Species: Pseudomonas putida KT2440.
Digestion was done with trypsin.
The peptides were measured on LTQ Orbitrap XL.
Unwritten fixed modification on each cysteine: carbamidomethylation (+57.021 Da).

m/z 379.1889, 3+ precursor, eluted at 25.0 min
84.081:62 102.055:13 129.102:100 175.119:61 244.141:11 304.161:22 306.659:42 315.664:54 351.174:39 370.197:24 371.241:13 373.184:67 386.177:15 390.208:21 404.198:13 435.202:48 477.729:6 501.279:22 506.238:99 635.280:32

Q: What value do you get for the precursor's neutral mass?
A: It comes to 1134.545 Da, via (m/z − 1.00728) × 3.

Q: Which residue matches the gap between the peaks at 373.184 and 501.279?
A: Delta = 128.095; match: lysine (K) (residue mass 128.095).

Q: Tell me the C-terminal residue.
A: Arginine [R].

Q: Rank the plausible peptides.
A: RSEKEAMER - confident, 99%

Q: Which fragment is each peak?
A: {"Imm-K-NH3": 84.081, "Imm-E": 102.055, "y1": 175.119, "b2": 244.141, "y2": 304.161, "b5-H2O++": 306.659, "b5++": 315.664, "b3": 373.184, "y3": 435.202, "b4": 501.279, "y4": 506.238, "y5": 635.280}

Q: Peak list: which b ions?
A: b2, b3, b4 and b5.